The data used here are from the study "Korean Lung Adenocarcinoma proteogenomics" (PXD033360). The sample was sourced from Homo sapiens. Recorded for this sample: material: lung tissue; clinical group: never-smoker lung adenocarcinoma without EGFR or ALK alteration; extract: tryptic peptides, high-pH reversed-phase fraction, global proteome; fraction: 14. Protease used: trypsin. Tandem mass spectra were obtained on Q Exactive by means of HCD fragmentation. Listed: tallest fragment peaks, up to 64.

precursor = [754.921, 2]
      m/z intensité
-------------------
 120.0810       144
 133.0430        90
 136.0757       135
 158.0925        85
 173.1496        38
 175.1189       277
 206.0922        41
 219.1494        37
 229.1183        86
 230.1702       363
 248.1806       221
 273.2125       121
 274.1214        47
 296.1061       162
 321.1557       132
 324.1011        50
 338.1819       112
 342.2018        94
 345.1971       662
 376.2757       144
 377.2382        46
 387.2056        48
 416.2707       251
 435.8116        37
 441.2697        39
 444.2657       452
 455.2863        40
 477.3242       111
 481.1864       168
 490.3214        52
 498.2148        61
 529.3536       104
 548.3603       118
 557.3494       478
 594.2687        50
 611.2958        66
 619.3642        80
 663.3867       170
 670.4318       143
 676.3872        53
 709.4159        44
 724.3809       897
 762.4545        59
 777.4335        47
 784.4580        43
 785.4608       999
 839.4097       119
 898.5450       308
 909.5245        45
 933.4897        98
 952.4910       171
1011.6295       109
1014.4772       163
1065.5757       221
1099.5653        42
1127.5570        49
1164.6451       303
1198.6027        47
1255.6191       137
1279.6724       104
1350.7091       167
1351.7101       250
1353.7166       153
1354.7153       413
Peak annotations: 133.0430 C(cam) immonium | 136.0757 Y immonium | 158.0925 y1-NH3 | 175.1189 y1 | 229.1183 int(ID) | 230.1702 cleaved tag | 274.1214 int(LC[Carbamidomethyl]) | 296.1061 int(C[Carbamidomethyl]Y-CO) | 321.1557 y2-NH3 | 324.1011 int(C[Carbamidomethyl]Y) | 338.1819 y2 | 342.2018 int(IID) | 345.1971 b1 | 387.2056 int(LLC[Carbamidomethyl]) | 416.2707 a2 | 441.2697 int(VIID) | 444.2657 b2 | 455.2863 int(IIDL) | 481.1864 y3-NH3 | 498.2148 y3 | 529.3536 a3 | 557.3494 b3 | 594.2687 y4-NH3 | 611.2958 y4 | 670.4318 b4 | 724.3809 y5 | 785.4608 b5 | 839.4097 y6 | 898.5450 b6 | 952.4910 y7 | 1011.6295 b7 | 1065.5757 y8 | 1164.6451 y9
ID: [TMT6plex]-DVIIDLLC[Carbamidomethyl]YR - 99%
Modified residues: a TMT 6/10/11-plex tag on the N-terminus and carbamidomethylation on C8
Elemental formula: C65[13C]4H114N15[15N]O19S
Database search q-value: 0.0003
From protein: 2-oxoadipate dehydrogenase complex component E1 (DHTKD1, Q96HY7)
Position in protein: 422-431
Organism: Homo sapiens
Precursor neutral mass: 1507.827 Da